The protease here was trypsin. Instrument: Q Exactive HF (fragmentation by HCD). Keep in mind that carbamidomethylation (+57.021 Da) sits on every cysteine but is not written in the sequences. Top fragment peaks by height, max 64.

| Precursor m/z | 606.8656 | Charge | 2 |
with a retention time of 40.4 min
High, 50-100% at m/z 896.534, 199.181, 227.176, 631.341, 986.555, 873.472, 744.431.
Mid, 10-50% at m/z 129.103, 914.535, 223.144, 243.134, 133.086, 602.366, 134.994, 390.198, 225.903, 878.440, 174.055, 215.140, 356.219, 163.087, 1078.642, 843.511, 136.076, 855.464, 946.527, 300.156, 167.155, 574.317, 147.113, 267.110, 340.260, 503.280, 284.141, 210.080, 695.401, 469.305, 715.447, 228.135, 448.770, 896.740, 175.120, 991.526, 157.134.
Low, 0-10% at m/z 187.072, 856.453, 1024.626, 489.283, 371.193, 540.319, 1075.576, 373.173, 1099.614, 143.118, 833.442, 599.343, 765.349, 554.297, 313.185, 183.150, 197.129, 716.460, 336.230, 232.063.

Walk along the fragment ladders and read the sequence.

The precursor's neutral mass is 1211.717 Da, given m/z 606.8656 and charge 2+.

y ions in order from the C-terminus, measured from water plus a proton (19.018):
y1 147.113: +128.095 = K
y3 390.198: +243.085 = a mass that would fit D + Q, or E + N, or G + W
y4 503.280: +113.082 = L/I
y5 574.317: +71.037 = A
y6 631.341: +57.024 = G
y7 744.431: +113.090 = L/I
y8 873.472: +129.041 = E
y9 986.555: +113.083 = L/I
Taking the last y ion from MH+ leaves 226.17 = maybe L/I + L/I

Start at 1.007 (a proton) and follow the b series from the N-terminus:
b2 227.176: +226.169 = maybe L/I + L/I
b3 340.260: +113.084 = L/I
b4 469.305: +129.045 = E

That gives (226.169 Da)LELGAL(243.085 Da)K; these steps do not settle the rest. Each L may be isoleucine.

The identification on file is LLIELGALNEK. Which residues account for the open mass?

LL weighs 226.168, for the gap of 226.169.
NE weighs 243.086, for the gap of 243.085.
Its calculated mass is 1211.713 Da, and the precursor gives 1211.717.

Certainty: secure
Peak identities: 147.113 (y1), 390.198 (y3), 503.280 (y4), 574.317 (y5), 631.341 (y6), 744.431 (y7), 873.472 (y8), 986.555 (y9), 227.176 (b2), 340.260 (b3), 469.305 (b4), 129.103 (y1-H2O), 373.173 (y3-NH3), 855.464 (y8-H2O), 856.453 (y8-NH3), 199.181 (a2), 215.140 (internal-IE-CO), 228.135 (internal-LN), 243.134 (internal-IE), 300.156 (internal-ELG), 356.219 (internal-LIE), 371.193 (internal-ELGA)